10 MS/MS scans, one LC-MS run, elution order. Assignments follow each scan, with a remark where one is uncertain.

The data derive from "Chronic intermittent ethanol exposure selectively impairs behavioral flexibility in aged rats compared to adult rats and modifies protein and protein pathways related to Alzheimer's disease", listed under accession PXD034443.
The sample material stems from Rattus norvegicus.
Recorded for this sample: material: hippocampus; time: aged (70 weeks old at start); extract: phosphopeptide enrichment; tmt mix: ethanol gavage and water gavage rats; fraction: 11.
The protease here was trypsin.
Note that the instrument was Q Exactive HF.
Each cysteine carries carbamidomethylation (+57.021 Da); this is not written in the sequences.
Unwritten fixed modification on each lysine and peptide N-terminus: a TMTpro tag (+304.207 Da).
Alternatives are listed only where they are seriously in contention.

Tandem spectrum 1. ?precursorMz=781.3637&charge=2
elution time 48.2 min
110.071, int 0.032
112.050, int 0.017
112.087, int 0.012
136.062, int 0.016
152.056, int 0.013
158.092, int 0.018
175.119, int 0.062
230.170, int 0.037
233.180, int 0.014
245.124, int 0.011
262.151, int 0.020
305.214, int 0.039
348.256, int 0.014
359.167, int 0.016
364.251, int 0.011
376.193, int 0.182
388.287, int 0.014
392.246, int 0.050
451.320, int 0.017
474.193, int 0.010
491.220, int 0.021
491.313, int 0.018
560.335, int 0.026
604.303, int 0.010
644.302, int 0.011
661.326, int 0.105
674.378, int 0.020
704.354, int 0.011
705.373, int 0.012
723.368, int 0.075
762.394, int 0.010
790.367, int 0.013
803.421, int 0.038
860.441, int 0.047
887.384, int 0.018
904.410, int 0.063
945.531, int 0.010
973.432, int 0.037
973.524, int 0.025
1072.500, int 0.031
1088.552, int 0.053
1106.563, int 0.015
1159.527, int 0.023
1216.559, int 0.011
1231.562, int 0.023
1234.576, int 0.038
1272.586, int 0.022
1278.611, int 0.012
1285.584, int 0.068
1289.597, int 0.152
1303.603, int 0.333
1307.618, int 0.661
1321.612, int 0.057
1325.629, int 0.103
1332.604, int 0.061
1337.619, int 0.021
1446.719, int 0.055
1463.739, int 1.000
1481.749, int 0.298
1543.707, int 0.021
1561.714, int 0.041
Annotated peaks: 175.119: y1 +R | 262.151: y2 +S | 376.193: y3 +N | 392.246: b1 +S | 491.313: b2 +V | 158.092: y1-NH3 | 245.124: y2-NH3 | 359.167: y3-NH3 | 560.335: b3-H3PO4 | 674.378: b4-H3PO4 | 803.421: b5-H3PO4 | 860.441: b6-H3PO4 | 973.524: b7-H3PO4 | 364.251: a1 | 112.087: imm(R-NH3) | 305.214: intact tag
Interpretation: SVS[+79.9663]NEGLNNSR at M+1
Assignment confidence: 30%

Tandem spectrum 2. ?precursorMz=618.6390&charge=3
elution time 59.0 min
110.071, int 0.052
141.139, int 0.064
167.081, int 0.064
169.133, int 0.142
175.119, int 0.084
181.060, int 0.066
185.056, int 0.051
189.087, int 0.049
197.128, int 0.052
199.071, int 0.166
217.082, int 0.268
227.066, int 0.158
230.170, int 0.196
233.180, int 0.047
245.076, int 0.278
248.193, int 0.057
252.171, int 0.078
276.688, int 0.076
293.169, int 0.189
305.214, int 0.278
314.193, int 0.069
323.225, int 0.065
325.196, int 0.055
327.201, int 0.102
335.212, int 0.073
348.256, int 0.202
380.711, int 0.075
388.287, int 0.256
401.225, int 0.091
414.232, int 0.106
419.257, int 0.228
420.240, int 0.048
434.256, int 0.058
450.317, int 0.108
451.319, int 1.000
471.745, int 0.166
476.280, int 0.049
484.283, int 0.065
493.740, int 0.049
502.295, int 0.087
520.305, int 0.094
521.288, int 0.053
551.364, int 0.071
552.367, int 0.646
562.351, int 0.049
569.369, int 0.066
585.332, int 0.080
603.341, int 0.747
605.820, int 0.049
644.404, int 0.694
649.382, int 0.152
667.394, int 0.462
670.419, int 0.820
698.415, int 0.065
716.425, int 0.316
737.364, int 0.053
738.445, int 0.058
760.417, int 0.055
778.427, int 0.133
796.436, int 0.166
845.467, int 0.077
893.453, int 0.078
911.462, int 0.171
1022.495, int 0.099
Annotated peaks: 451.319: y1 +K | 552.367: y2 +T | 276.688: y2++ | 667.394: y3 +D | 796.436: y4 +E | 911.462: y5 +D | 419.257: b1 +N | 520.305: b2 +T | 649.382: y3-H2O | 325.196: y3-H2O++ | 778.427: y4-H2O | 893.453: y5-H2O | 1022.495: y6-H2O | 502.295: b2-H2O | 603.341: b3-H3PO4 | 716.425: b4-H3PO4 | 845.467: b5-H3PO4 | 189.087: DT-CO internal | 199.071: DT-H2O internal | 217.082: DT internal | 227.066: ED-H2O internal | 245.076: ED internal | 305.214: intact tag
Interpretation: NTT[+79.9663]IEDEDTK
Assignment confidence: 90%
Not ruled out: NT[+79.9663]TIEDEDTK (5%)
Localization is not certain.
Stretches of unproven order: T3-E5

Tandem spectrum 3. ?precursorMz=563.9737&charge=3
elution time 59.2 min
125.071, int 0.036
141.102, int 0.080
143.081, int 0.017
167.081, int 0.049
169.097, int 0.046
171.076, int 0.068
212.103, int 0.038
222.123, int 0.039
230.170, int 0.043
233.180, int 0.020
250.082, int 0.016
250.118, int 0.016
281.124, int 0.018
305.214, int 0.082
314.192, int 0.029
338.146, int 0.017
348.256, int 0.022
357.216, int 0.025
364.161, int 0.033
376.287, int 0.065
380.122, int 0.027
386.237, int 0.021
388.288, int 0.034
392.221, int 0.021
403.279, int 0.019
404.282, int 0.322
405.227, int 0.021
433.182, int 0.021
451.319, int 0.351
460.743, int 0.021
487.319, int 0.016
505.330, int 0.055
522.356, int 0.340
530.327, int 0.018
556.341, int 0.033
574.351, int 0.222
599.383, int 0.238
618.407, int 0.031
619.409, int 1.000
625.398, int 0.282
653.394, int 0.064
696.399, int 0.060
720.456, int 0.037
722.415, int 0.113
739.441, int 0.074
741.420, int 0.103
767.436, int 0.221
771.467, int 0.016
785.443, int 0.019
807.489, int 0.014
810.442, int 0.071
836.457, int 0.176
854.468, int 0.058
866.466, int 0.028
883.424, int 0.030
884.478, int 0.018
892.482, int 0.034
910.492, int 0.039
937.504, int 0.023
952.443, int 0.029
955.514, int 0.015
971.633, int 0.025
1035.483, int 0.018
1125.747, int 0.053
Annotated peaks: 451.319: y1 +K | 522.356: y2 +A | 619.409: y3 +P | 720.456: y4 +T | 807.489: y5 +S | 404.282: b1 +V | 505.330: b2 +T | 883.424: b5 +S[+79.9663]PN | 487.319: b2-H2O | 574.351: b3-H3PO4 | 785.443: b5-H3PO4 | 952.443: b6-H2O | 376.287: a1 | 141.102: PA-CO internal | 169.097: PA internal | 212.103: PN internal | 305.214: intact tag
Interpretation: VTS[+79.9663]PNSTPAK
Assignment confidence: 98%
Stretches of unproven order: S3-N5

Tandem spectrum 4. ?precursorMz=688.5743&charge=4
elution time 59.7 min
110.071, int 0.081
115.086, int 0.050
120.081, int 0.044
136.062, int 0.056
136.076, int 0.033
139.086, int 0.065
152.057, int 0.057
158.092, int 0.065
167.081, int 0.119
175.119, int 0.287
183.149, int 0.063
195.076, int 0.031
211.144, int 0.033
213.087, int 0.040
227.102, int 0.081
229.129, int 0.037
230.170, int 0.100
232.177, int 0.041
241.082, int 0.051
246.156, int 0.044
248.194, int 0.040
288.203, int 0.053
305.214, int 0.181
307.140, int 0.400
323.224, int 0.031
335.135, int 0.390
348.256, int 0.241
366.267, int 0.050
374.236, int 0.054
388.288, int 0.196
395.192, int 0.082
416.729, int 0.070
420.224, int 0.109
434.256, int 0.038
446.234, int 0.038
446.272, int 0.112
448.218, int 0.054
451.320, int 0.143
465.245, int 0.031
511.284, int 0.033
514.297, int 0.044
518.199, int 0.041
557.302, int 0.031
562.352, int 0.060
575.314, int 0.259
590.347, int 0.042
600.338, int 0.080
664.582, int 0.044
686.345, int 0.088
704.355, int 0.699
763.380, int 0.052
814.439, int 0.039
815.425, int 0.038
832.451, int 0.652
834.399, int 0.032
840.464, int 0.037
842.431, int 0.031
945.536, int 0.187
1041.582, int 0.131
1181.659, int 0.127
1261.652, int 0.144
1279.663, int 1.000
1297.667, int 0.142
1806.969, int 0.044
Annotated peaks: 175.119: y1 +R | 246.156: y2 +A | 446.272: y4 +SL | 434.256: b1 +E | 763.380: b4 +EAE | 158.092: y1-NH3 | 229.129: y2-NH3 | 120.081: imm(F) | 305.214: intact tag
Interpretation: EEAES[+79.9663]TLQSFRQDVDN[+0.9840]ASLAR
Assignment confidence: 25%
Not ruled out: EEAES[+79.9663]TLQSFRQ[+0.9840]DVDNASLAR (10%); EEAES[+79.9663]TLQ[+0.9840]SFRQDVDNASLAR (10%)

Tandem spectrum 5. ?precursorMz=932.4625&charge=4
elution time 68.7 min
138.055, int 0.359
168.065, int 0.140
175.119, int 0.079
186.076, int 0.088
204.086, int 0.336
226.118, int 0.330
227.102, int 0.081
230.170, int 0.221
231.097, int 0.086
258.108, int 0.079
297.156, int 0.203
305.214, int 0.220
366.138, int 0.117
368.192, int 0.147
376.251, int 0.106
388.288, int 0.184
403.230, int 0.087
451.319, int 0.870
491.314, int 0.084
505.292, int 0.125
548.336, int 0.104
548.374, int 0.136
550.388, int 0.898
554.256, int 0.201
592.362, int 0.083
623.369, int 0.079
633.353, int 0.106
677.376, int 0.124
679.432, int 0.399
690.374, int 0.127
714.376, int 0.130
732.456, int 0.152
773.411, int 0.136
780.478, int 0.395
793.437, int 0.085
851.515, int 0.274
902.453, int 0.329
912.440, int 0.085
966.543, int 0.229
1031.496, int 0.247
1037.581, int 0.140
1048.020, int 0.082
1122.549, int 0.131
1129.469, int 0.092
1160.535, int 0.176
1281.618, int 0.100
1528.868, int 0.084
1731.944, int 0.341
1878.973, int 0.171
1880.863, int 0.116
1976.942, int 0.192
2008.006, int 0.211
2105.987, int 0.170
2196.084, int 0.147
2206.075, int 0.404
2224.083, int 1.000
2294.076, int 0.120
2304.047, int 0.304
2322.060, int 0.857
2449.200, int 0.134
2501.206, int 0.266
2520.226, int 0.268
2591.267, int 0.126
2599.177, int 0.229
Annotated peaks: 451.319: y1 +K | 550.388: y2 +V | 679.432: y3 +E | 780.478: y4 +T | 851.515: y5 +A | 966.543: y6 +D | 1037.581: y7 +A | 376.251: b1 +A | 505.292: b2 +E | 633.353: b4 +GA | 690.374: b5 +G | 1129.469: b8 +T[+79.9663]EE | 1976.942: b13 | 2105.987: b14 +E | 2322.060: b16 +SE | 773.411: b6-H3PO4 | 902.453: b7-H3PO4 | 1031.496: b8-H3PO4 | 1160.535: b9-H3PO4 | 1878.973: b13-H3PO4 | 2008.006: b14-H3PO4 | 1048.020: b15-H3PO4++ | 2224.083: b16-H3PO4 | 2304.047: b16-H2O | 2449.200: b18-H3PO4 | 2520.226: b19-H3PO4 | 2591.267: b20-H3PO4 | 2294.076: a16 | 226.118: PQ internal | 227.102: EP internal | 231.097: TE internal | 258.108: EGA internal | 297.156: PQA internal | 368.192: PQAA internal | 554.256: PQAAAD internal | 305.214: intact tag
Interpretation: AEGAGT[+79.9663]EEEGTQKESEPQAAADATEVK at M+1
Assignment confidence: 99%
Stretches of unproven order: G3-A4, T6-E8, E9-K13, S15-E16, P17-A20

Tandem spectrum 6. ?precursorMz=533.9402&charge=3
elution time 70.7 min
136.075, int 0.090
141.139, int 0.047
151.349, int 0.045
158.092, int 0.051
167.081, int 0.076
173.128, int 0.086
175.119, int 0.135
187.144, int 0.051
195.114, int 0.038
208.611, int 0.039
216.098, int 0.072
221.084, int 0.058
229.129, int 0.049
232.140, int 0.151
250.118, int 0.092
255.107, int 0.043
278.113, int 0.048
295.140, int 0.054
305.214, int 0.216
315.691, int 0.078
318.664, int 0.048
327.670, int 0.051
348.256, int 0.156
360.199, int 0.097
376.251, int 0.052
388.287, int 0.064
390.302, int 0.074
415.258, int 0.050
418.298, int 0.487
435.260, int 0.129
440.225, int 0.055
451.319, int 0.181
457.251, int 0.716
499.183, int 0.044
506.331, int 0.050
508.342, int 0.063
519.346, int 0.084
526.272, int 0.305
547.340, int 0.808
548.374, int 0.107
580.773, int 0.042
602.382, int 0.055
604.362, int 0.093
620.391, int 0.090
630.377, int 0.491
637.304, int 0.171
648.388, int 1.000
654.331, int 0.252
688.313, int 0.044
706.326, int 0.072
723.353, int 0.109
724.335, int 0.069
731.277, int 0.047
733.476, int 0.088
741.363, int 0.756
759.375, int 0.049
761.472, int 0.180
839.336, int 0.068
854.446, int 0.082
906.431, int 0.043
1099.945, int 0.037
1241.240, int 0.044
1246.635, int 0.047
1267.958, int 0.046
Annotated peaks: 175.119: y1 +R | 232.140: y2 +G | 360.199: y3 +Q | 457.251: y4 +P | 229.129: y4++ | 839.336: y7 +SQS[+79.9663] | 418.298: b1 +L | 547.340: b2 +E | 648.388: b3 +T | 761.472: b4 +L | 158.092: y1-NH3 | 440.225: y4-NH3 | 526.272: y5-H3PO4 | 654.331: y6-H3PO4 | 327.670: y6-H3PO4++ | 741.363: y7-H3PO4 | 854.446: y8-H3PO4 | 630.377: b3-H2O | 390.302: a1 | 519.346: a2 | 620.391: a3 | 733.476: a4 | 216.098: SQ internal | 305.214: intact tag
Interpretation: LETLSQS[+79.9663]PQGR
Assignment confidence: 99%
Stretches of unproven order: S5-S7

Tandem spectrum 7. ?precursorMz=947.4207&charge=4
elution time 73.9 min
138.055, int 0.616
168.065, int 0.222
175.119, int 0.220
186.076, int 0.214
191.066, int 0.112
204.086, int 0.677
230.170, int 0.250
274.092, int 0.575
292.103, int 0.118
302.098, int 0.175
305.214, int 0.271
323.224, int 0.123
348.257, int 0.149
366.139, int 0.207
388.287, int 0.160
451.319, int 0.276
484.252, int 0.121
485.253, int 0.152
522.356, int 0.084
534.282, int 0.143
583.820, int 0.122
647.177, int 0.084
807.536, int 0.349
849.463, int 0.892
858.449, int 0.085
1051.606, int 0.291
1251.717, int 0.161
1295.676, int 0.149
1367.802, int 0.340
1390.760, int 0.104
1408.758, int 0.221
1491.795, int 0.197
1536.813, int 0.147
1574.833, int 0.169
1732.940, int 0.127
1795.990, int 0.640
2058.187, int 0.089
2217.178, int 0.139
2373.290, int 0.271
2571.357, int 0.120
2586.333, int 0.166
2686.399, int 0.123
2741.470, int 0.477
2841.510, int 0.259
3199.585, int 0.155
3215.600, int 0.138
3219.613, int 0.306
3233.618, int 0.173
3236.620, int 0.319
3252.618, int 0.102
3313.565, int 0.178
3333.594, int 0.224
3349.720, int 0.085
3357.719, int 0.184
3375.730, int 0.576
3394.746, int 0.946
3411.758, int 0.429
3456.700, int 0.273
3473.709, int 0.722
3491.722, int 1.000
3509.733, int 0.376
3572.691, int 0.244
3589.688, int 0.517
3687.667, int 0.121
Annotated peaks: 175.119: y1 +R | 807.536: y4 +TKV | 1051.606: y6 +ED | 583.820: y7++ +D | 1295.676: y8 +E | 1408.758: y9 +I | 534.282: b2 +ND | 1251.717: b6 | 1491.795: y10-H3PO4 | 1536.813: b9-H3PO4 | 305.214: intact tag
Interpretation: NDGVKESS[+79.9663]ES[+79.9663]T[+79.9663]NTT[+79.9663]IEDEDTKVR
Assignment confidence: 15%
Not ruled out: NDGVKESS[+79.9663]ES[+79.9663]TNT[+79.9663]T[+79.9663]IEDEDTKVR (15%); NDGVKES[+79.9663]SES[+79.9663]T[+79.9663]NTT[+79.9663]IEDEDTKVR (15%); NDGVKES[+79.9663]SES[+79.9663]TNT[+79.9663]T[+79.9663]IEDEDTKVR (10%)
Localization is not certain.

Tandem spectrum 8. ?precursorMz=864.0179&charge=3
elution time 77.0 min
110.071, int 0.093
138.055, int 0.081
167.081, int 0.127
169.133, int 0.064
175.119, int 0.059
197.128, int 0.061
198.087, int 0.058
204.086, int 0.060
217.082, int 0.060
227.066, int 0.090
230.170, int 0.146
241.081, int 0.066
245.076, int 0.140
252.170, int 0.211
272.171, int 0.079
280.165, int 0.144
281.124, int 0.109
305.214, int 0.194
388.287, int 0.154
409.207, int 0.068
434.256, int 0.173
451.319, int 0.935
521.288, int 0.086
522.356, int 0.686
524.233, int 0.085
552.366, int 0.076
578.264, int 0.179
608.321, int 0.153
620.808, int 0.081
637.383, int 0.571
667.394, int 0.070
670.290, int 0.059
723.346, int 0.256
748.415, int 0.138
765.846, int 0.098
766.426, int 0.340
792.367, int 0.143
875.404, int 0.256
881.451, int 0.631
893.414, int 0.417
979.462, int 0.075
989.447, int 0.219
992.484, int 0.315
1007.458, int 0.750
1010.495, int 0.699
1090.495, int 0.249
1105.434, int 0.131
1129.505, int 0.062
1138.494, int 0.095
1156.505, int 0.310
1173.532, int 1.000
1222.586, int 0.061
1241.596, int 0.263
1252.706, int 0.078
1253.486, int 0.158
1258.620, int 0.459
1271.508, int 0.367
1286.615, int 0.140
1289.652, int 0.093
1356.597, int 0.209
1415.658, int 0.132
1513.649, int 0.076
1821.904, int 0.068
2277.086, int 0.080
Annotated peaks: 451.319: y1 +K | 522.356: y2 +A | 637.383: y3 +D | 766.426: y4 +E | 881.451: y5 +D | 1010.495: y6 +E | 434.256: b1 +E | 521.288: b2 +S | 608.321: b3 +S | 723.346: b4 +D | 1105.434: b7 +S[+79.9663]TN | 748.415: y4-H2O | 992.484: y6-H2O | 792.367: b5-H3PO4 | 893.414: b6-H3PO4 | 1007.458: b7-H3PO4 | 217.082: ED-CO internal | 227.066: ED-H2O internal | 245.076: ED internal | 305.214: intact tag
Interpretation: ESSDS[+79.9663]TNT[+79.9663]T[+79.9663]IEDEDAK
Assignment confidence: 85%
Not ruled out: ESSDST[+79.9663]NT[+79.9663]T[+79.9663]IEDEDAK (10%)
Localization is not certain.
Stretches of unproven order: S5-N7, T8-I10

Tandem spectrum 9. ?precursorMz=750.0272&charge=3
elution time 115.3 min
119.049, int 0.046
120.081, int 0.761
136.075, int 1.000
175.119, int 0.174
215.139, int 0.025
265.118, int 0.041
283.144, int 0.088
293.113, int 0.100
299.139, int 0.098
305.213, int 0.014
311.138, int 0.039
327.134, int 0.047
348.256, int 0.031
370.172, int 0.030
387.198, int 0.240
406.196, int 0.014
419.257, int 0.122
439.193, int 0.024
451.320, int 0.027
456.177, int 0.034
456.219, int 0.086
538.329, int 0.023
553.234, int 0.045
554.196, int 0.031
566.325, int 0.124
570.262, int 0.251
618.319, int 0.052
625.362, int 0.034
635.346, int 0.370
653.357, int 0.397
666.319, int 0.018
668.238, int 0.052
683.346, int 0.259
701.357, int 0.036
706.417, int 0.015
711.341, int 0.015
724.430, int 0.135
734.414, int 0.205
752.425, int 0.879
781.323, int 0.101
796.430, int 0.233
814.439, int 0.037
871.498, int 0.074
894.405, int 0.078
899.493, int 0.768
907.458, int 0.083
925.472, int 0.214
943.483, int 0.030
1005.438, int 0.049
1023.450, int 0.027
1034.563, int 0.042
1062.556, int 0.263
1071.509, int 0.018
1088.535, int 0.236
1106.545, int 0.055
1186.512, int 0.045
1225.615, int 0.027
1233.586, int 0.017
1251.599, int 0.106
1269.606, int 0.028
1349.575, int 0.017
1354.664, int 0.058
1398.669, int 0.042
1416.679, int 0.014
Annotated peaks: 175.119: y1 +R | 387.198: y3 +PD | 554.196: y4 +S[+79.9663] | 668.238: y5 +N | 781.323: y6 +L | 894.405: y7 +I | 1023.450: y8 +E | 1186.512: y9 +Y | 1349.575: y10 +Y | 419.257: b1 +N | 566.325: b2 +F | 653.357: b3 +S | 752.425: b4 +V | 899.493: b5 +F | 1062.556: b6 +Y | 1225.615: b7 +Y | 1354.664: b8 +E | 370.172: y3-NH3 | 456.219: y4-H3PO4 | 570.262: y5-H3PO4 | 683.346: y6-H3PO4 | 796.430: y7-H3PO4 | 439.193: y7-NH3++ | 925.472: y8-H3PO4 | 1005.438: y8-H2O | 1088.535: y9-H3PO4 | 1251.599: y10-H3PO4 | 1398.669: y11-H3PO4 | 635.346: b3-H2O | 734.414: b4-H2O | 538.329: a2 | 625.362: a3 | 724.430: a4 | 871.498: a5 | 1034.563: a6 | 265.118: YE-CO internal | 283.144: FY-CO internal | 293.113: YE internal | 299.139: YY-CO internal | 311.138: FY internal | 327.134: YY internal | 406.196: YEI internal | 456.177: YYE internal | 120.081: imm(F) | 136.075: imm(Y) | 305.213: intact tag
Interpretation: NFSVFYYEILNS[+79.9663]PDR
Assignment confidence: 99%
Stretches of unproven order: P13-D14

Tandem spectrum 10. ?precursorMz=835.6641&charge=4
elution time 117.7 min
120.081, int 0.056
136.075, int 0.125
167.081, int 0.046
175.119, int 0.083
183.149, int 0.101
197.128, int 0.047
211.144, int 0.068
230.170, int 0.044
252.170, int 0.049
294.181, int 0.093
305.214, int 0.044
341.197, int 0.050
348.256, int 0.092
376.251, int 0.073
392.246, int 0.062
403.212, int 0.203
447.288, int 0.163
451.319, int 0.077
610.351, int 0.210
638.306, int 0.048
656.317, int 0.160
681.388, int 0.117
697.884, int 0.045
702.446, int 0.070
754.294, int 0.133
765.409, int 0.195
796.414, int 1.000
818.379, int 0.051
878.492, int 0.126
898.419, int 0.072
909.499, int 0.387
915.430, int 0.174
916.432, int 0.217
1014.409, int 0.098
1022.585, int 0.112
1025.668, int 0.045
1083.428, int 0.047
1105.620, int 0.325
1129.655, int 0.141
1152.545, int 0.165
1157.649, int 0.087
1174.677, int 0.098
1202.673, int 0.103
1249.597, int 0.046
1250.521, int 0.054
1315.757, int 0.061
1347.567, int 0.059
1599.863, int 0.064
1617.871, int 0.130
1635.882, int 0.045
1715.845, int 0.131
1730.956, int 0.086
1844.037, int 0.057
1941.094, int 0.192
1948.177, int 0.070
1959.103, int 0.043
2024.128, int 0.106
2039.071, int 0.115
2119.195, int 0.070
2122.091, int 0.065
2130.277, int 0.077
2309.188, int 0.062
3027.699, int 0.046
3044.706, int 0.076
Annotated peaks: 175.119: y1 +R | 403.212: y3 +PM | 754.294: y6 +PSS[+79.9663] | 1014.409: y8 +PY | 376.251: b1 +A | 447.288: b2 +A | 610.351: b3 +Y | 681.388: b4 +A | 796.414: b5 +D | 909.499: b6 +L | 1022.585: b7 +L | 656.317: y6-H3PO4 | 916.432: y8-H3PO4 | 1083.428: y9-H3PO4 | 1715.845: y12-H3PO4 | 898.419: y12-H2O++ | 2039.071: y15-H3PO4 | 1105.620: b8-H3PO4 | 1202.673: b9-H3PO4 | 1315.757: b10-H3PO4 | 1948.177: b13-H3PO4 | 2309.188: b15-NH3 | 348.256: a1 | 183.149: PL-CO internal | 211.144: PL internal | 136.075: imm(Y) | 305.214: intact tag
Interpretation: AAYADLLT[+79.9663]PLISKLS[+79.9663]PYPSS[+79.9663]PMR
Assignment confidence: 85%
Not ruled out: AAYADLLT[+79.9663]PLISKLS[+79.9663]PYPS[+79.9663]SPMR (15%)
Localization is not certain.
Stretches of unproven order: T8-S15, P16-Y17, P18-S20, P21-M22